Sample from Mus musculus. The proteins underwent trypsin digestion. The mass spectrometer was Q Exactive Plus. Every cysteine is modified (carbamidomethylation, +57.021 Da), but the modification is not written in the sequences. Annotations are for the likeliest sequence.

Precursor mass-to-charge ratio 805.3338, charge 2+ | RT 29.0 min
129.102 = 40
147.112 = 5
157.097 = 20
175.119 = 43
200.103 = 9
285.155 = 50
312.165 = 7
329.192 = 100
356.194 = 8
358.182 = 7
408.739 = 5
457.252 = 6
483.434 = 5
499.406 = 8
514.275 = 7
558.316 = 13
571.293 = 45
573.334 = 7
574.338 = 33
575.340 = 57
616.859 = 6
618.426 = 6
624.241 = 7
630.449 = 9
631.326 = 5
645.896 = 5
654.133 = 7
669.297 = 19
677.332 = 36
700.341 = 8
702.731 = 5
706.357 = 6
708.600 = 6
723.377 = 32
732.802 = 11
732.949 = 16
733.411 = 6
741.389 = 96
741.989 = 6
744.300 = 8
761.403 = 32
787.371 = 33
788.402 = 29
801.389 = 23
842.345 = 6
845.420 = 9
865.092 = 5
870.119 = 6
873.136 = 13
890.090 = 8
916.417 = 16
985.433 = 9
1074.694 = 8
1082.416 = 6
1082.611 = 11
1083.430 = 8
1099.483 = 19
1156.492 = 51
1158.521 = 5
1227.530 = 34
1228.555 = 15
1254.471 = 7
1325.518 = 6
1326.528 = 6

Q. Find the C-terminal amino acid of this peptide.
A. R = arginine.

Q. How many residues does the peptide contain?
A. Peptide length = 16 residues.

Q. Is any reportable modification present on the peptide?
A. Yes, phosphorylation on S7.

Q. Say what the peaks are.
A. y1 175.12, y3 329.19, y4 457.25, y5 514.28, y6 571.29, y7 700.34, y8 801.39, y9 916.42, y10 1083.43, y12 1254.47, y13 1325.52, b2 157.10, b3 285.16, b4 356.19, y3-NH3 312.17, y10-H3PO4 985.43, y11-H3PO4 1099.48, y12-H3PO4 1156.49, y13-H3PO4 1227.53, a2 129.10, int(QA) 200.10, y13 iso1 1326.53

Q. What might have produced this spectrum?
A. GVQAGNS[Phospho]DTEGGQPGR
Posterior probability: 99%